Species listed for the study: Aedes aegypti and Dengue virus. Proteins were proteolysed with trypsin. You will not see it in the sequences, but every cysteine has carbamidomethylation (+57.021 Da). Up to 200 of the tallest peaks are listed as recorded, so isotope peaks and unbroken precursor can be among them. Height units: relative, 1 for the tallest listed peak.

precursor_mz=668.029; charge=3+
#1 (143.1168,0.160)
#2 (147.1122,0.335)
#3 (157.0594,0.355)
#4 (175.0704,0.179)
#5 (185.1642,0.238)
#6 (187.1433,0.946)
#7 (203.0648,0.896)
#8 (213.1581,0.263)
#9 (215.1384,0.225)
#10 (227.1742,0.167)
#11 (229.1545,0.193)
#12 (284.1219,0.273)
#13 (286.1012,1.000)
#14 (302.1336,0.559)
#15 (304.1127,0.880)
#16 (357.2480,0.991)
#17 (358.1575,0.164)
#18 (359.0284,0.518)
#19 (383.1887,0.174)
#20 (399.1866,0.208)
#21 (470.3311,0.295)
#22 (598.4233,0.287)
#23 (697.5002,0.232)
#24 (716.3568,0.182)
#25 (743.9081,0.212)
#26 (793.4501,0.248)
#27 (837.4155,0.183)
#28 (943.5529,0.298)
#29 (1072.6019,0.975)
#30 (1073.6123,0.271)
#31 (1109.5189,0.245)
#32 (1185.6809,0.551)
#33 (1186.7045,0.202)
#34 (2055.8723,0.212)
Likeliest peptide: SDTLVDAVIEDM(ox)VKLPIK
Probability correct: 0.99
Could also be: none in contention
Modifications: oxidation on M12
Chemical formula: C88H152N20O30S
Calculated mass: 2001.0704 Da
Matched intensity: 58%
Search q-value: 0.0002
Order not shown by the fragments: S1-D2, D6-M12, P16-I17
Peak assignments: {"286.1012": "b3-H2O", "357.2480": "y3", "187.1433": "int(TL-CO)", "203.0648": "b2", "304.1127": "b3", "147.1122": "y1", "470.3311": "y4", "598.4233": "y5", "213.1581": "int(LV)", "793.4501": "y14++", "185.1642": "int(LV-CO)", "697.5002": "y6", "215.1384": "int(TL)", "743.9081": "y13++", "399.1866": "b4-H2O", "175.0704": "a2", "358.1575": "int(IED)"}